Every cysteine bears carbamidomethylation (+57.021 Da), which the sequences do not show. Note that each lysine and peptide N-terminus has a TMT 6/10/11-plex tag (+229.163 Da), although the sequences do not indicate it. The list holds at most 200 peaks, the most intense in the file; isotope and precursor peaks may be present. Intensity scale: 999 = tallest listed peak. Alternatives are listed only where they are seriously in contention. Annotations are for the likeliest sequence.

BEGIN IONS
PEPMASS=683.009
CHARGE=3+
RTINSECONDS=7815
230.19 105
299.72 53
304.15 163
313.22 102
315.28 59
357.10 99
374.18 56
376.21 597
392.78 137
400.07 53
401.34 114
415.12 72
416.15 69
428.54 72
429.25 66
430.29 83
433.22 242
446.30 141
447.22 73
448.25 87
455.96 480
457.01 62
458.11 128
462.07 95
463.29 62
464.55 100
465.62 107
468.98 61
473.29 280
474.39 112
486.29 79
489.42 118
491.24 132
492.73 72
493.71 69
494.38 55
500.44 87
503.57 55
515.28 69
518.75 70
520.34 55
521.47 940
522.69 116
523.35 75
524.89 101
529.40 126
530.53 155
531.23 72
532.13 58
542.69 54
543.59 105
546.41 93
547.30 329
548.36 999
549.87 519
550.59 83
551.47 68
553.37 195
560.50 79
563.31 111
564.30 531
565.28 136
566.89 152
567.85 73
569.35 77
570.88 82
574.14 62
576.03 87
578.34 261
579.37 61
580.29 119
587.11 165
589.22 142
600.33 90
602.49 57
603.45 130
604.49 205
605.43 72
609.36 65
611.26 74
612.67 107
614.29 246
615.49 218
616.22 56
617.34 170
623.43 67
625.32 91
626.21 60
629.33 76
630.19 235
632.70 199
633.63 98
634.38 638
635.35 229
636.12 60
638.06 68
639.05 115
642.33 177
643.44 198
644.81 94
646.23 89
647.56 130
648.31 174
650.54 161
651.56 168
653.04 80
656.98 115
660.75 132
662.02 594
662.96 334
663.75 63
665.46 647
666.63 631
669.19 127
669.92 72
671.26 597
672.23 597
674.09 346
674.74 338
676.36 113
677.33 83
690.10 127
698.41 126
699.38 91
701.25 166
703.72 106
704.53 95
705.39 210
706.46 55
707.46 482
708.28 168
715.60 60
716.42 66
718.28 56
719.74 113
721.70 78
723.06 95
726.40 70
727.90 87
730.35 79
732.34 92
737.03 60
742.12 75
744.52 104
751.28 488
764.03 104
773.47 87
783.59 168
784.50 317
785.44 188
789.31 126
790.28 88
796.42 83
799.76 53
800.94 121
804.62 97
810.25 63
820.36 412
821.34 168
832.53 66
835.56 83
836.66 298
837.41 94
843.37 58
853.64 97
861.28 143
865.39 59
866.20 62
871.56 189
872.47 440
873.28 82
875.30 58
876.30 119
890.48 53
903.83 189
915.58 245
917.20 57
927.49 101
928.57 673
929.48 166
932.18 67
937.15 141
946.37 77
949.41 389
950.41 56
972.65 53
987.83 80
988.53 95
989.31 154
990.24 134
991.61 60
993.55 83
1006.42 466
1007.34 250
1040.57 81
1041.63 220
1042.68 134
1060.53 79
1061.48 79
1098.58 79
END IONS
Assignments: y2 at 304.15, y3 at 433.22, y4 at 547.30, y5 at 634.38, y6 at 705.39, y7 at 820.36, y8 at 949.41, y9 at 1006.42, b5 at 784.50, b6 at 871.56, b7 at 928.57, b8 at 1041.63, b8^2 at 521.47, b9 at 1098.58, b9^2 at 549.87, b11^2 at 672.23, b12^2 at 707.46, b13^2 at 751.28, b15^2 at 872.47, b16^2 at 937.15, a2 at 430.29, y5 13C at 635.35, y6 13C at 706.46, b5 13C at 785.44, y7 13C at 821.34, b7 13C at 929.48, y8 13C at 950.41, y9 13C at 1007.34, b8 13C at 1042.68
Best match: VENVLSGLGEDASNEER
Conf.: firm
Calculated monoisotopic mass: 2046.0068 Da
Backbone bonds with an ion: 12 of 16
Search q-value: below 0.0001
Organism: Homo sapiens
Neutral mass: 2046.005 Da

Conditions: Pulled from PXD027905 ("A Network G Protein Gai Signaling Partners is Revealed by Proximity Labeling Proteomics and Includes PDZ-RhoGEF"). The sample derives from Homo sapiens. Proteins were digested with trypsin. Precursors were fragmented using CID; instrument: Orbitrap Fusion. MS2 resolution: low (0.5 m/z tolerance).